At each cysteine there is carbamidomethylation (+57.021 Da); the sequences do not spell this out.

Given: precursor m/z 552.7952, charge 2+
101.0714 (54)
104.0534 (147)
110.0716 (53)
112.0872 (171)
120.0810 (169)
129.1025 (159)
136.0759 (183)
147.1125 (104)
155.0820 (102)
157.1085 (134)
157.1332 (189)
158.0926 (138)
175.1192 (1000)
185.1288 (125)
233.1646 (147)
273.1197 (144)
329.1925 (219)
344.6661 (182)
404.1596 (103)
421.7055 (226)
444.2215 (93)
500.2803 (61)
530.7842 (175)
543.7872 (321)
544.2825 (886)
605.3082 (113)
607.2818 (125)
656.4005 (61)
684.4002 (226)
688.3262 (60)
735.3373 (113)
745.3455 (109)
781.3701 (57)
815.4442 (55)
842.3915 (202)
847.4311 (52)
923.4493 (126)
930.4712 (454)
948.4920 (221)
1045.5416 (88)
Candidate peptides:
1. RTIEALMDR (prob. 0.99)
Mods: none | Molecular formula: C45H81N15O15S | Calculated monoisotopic mass: 1103.5757 Da | Explained intensity: 62% | Source protein: Small ribosomal subunit protein bS6m (MRPS6, P82932) | Order not shown by the fragments: I3-E4, A5-L6
Peaks accounted for:
y1	175.1192
y5	605.3082
y7	847.4311
y8	948.4920
b4	500.2803
b6	684.4002
b7	815.4442
b8	930.4712
y1-18	157.1085
y1-17	158.0926
y2-17	273.1197
y3-17	404.1596
prec-18^2+	543.7872
prec-17^2+	544.2825
AL-28 internal	157.1332
AL internal	185.1288
immonium M	104.0534
immonium R-17	112.0872

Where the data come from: The sample was taken from Homo sapiens. Digestion was done with trypsin. Fragmentation: HCD.